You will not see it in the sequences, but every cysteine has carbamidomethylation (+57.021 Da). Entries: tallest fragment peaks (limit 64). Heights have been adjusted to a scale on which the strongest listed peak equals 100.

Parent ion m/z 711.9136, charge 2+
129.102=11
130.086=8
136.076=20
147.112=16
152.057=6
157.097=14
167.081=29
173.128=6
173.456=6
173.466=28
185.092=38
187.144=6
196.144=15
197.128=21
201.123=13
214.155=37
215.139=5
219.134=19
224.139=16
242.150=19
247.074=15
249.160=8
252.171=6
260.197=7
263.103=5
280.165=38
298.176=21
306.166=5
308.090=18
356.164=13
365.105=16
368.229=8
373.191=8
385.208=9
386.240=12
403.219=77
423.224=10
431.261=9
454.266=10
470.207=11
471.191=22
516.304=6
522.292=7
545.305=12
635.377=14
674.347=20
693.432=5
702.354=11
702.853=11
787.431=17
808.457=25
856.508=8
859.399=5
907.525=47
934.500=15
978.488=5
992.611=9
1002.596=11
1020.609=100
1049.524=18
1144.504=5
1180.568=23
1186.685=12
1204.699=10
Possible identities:
1) KGVTPPIDVLPSLS	confident, 99%
Modifications: none; Chemical formula: C65H111N15O20; Monoisotopic mass: 1421.8130 Da; Matched intensity: 44%; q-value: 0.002; Observed mass: 1421.813 Da; Specificity: one end was not made by the enzyme; Residues whose order the peaks leave open: K1-T4, P5-I7, L13-S14
Labelled peaks:
201.123  y(2)-H2O
219.134  y(2)
280.165  int(VTP-H2O)
298.176  int(VTP)
306.166  y(3)
368.229  b(4)-H2O
385.208  y(4)-H2O
386.240  b(4)
403.219  y(4)
423.224  int(PPID)
454.266  b(9)++
516.304  y(5)
522.292  int(PPIDV)
635.377  int(PPIDVL)
693.432  b(7)
808.457  b(8)
907.525  b(9)
992.611  a(10)
1002.596  b(10)-H2O
1020.609  b(10)
1186.685  b(12)-H2O
1204.699  b(12)

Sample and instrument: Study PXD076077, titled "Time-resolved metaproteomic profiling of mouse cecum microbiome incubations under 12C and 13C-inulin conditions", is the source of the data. Mouse cecal microbial communities were incubated anaerobically in diluted medium with inulin, either unlabeled or uniformly 13C-labeled, to trace substrate assimilation into proteins by proteomic stable isotope probing. Samples were taken over a 24-hour time course (0–24 h) with biological replicates and analysed by label-free metaproteomics. The sample was digested using trypsin. These are HCD spectra acquired on Orbitrap Fusion.